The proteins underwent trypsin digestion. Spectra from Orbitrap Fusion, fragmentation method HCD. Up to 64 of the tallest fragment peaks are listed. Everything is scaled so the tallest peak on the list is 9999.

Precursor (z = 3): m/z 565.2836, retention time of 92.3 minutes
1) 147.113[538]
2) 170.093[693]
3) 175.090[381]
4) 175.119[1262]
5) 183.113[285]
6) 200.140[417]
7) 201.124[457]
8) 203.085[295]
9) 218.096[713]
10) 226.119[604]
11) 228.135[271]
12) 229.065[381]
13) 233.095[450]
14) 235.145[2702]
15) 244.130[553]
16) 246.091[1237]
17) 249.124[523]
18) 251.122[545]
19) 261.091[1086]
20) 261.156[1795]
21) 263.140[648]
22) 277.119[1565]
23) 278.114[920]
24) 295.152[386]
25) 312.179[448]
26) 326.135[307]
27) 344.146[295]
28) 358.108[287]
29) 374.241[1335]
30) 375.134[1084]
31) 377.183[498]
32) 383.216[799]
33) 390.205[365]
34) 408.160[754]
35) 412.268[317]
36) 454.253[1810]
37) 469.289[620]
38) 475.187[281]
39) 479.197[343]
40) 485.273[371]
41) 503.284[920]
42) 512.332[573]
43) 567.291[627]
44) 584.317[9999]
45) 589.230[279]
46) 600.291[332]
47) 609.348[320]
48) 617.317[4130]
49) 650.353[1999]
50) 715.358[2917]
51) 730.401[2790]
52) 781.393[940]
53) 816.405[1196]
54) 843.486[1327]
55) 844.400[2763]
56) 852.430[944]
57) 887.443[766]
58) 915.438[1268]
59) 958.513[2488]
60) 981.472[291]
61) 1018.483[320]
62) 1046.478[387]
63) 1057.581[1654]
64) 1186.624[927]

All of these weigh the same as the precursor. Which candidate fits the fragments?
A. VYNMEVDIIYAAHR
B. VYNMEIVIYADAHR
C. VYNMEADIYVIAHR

VYNMEVDIIYAAHR, choice A. Count the b and y ions that match: 12 for A, 7 for B and 7 for C.

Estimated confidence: very high
Fragment annotation: y1 (175.119) | a2 (235.145) | b2 (263.140) | y2-NH3 (295.152) | y2 (312.179) | EVD-H2O internal (326.135) | EVD internal (344.146) | NME internal (375.134) | b3 (377.183) | y3 (383.216) | y4 (454.253) | MEVD internal (475.187) | y5-NH3 (600.291) | y5 (617.317) | y6 (730.401) | y7 (843.486) | y8 (958.513) | y9 (1057.581) | y10 (1186.624)
Probably mixed in: RIAAGDMEAMFELNK, 3+, precursor 565.94. Ions: y1 (147.113) | y2 (261.156) | y3 (374.241) | b4 (412.268) | b5 (469.289) | y4 (503.284) | b6 (584.317) | y5 (650.353) | b7 (715.358) | y6 (781.393) | b8 (844.400) | y7 (852.430) | b9 (915.438) | y8 (981.472) | b10 (1046.478)